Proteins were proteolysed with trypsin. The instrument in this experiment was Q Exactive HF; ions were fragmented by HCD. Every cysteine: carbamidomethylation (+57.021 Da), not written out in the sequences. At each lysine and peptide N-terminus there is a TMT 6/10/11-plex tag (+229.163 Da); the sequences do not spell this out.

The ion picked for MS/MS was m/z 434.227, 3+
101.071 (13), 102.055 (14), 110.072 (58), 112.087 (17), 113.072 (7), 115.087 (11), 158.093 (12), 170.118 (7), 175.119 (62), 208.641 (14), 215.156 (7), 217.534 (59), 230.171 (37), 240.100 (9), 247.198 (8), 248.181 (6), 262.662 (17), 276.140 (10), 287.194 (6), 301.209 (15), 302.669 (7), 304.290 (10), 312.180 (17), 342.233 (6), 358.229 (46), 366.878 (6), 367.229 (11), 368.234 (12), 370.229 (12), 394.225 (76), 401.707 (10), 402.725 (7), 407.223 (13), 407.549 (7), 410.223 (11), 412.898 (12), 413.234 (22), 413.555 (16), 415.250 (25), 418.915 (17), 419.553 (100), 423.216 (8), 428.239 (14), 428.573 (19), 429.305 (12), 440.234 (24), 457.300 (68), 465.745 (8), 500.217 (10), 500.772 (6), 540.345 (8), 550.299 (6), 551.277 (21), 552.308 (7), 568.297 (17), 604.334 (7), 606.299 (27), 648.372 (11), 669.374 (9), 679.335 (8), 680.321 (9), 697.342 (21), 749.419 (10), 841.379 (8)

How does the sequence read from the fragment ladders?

For the precursor at m/z 434.227 in charge state 3+, the neutral mass is 1299.659 Da.

From a start of water plus a proton (19.018), the y ions read from the C-terminal end:
y1 175.119: +156.101 = R
y2 312.180: +137.061 = H
y3 440.234: +128.054 = Q
y4 568.297: +128.063 = Q
y5 697.342: +129.045 = E
From the end of the y ladder to the whole peptide (MH+): 603.32 = a gap (residues unknown)

b series, read from the N-terminus, starting from a proton (1.007):
b1 358.229: +357.222 = Q with the terminal +229.16
b2 457.300: +99.071 = V
b3 604.334: +147.034 = M(+15.99)

Spectrum assigned to QVM[Oxidation]EQQHR (calc. 1299.656 Da).

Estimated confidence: 99%
What each peak is: 101.071: imm. Q, 102.055: imm. E, 110.072: imm. H, 112.087: imm. R-NH3, 158.093: y1-NH3, 175.119: y1, 230.171: tag ion, 276.140: y4-NH3 2+, 312.180: y2, 358.229: b1, 412.898: parent-CH4SO 3+, 423.216: y3-NH3, 429.305: a2, 440.234: y3, 457.300: b2, 551.277: y4-NH3, 568.297: y4, 604.334: b3, 679.335: y5-H2O, 680.321: y5-NH3, 697.342: y5